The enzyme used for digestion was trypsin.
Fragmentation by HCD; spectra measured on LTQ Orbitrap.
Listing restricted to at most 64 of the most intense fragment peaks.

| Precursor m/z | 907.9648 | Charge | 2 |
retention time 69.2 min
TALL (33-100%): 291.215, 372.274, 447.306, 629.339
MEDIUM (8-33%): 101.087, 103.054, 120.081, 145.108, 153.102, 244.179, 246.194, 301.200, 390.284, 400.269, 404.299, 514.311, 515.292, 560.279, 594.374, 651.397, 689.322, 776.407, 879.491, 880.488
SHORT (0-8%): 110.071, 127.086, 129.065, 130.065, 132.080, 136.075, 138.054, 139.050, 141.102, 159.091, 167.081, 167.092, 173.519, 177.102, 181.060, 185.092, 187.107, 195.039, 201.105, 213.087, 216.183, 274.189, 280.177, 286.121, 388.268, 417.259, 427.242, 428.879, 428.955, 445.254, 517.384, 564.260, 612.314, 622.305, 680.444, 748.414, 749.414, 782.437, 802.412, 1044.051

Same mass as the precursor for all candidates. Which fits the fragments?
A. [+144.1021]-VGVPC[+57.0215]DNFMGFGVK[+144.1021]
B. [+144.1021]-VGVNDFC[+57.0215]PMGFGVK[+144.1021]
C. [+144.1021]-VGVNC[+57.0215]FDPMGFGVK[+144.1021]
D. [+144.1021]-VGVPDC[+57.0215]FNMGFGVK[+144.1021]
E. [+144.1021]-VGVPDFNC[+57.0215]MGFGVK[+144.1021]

The answer is B, [+144.1021]-VGVNDFC[+57.0215]PMGFGVK[+144.1021].

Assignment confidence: 0.99
Fragment annotation: 120.081 imm(F), 145.108 intact tag, 216.183 a1, 244.179 b1, 274.189 y1-NH3, 286.121 internal PMG, 291.215 y1, 301.200 b2, 372.274 a3, 390.284 y2, 400.269 b3, 447.306 y3, 514.311 b4, 594.374 y4, 612.314 b5-NH3, 629.339 b5, 651.397 y5, 748.414 a6, 776.407 b6, 782.437 y6, 879.491 y7